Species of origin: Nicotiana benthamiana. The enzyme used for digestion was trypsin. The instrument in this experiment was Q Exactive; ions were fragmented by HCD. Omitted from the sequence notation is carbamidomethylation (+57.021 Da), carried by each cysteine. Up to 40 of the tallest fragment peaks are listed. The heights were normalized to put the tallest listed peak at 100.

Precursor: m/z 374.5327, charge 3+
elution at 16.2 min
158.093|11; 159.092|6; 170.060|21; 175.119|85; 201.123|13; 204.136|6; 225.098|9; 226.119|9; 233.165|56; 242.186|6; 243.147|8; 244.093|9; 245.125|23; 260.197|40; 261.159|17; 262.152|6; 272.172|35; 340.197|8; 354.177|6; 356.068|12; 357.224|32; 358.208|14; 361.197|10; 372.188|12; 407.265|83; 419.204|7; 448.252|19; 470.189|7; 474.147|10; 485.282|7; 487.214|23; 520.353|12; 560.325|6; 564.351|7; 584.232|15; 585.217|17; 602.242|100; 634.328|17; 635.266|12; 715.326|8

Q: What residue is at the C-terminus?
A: K, lysine.

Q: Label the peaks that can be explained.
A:
260.20 y2 +IK
407.27 y3 +F
204.14 y3++
520.35 y4 +I
243.15 b2 +KN
602.24 b5 +DDE
715.33 b6 +I
242.19 y2-H2O
226.12 b2-NH3
584.23 b5-H2O
585.22 b5-NH3
474.15 NDDE internal

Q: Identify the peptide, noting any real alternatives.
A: KNDDEIFIK
Certainty: 95%
Next best: none found

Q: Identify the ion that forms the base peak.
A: The ion observed at m/z 602.242 is b5. It represents the first 5 residues (KNDDE), charge 1+.

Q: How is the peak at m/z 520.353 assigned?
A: m/z: 520.353 | Ion: y4 | Description: the last 4 residues (IFIK), charge 1+

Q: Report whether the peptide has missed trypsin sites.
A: The sequence shows 1: after K1.

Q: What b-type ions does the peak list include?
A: b2, b5 and b6.